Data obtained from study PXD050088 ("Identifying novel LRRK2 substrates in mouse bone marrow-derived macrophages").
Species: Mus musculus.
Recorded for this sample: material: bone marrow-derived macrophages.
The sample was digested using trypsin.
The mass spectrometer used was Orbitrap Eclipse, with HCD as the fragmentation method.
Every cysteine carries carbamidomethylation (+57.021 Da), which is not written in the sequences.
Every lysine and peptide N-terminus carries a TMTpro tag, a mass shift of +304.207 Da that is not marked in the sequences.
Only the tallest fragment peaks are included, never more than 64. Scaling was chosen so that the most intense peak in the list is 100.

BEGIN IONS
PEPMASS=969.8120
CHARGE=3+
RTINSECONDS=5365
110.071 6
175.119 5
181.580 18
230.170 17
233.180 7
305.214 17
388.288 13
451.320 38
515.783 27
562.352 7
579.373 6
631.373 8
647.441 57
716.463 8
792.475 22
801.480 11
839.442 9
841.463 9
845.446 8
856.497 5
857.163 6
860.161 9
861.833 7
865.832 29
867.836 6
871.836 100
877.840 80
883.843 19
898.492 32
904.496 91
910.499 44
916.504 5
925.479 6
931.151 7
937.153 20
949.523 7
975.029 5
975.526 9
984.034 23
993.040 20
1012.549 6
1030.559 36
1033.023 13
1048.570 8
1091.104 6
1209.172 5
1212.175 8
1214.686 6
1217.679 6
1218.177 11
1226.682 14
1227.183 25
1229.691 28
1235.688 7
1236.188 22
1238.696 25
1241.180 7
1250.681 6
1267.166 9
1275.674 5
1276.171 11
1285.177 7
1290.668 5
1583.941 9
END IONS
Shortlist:
  GSLS(ph)RSSS(ph)PVTELTARS(ph)PVK 0.40
  GSLSRS(ph)SS(ph)PVTELTARS(ph)PVK 0.20
  GSLSRSS(ph)S(ph)PVTELTARS(ph)PVK 0.10
Measured neutral mass: 2906.414 Da
Ion assignments (top candidate):
647.441 → y3
451.320 → y1
1238.696 → y8-NH3
792.475 → y12-H3PO4++
937.153 → parent-H3PO4+++
305.214 → cleaved tag
841.463 → y12++
1583.941 → y12-H3PO4
631.373 → b4-H3PO4
716.463 → y4-H3PO4
562.352 → b3
579.373 → y8-H3PO4++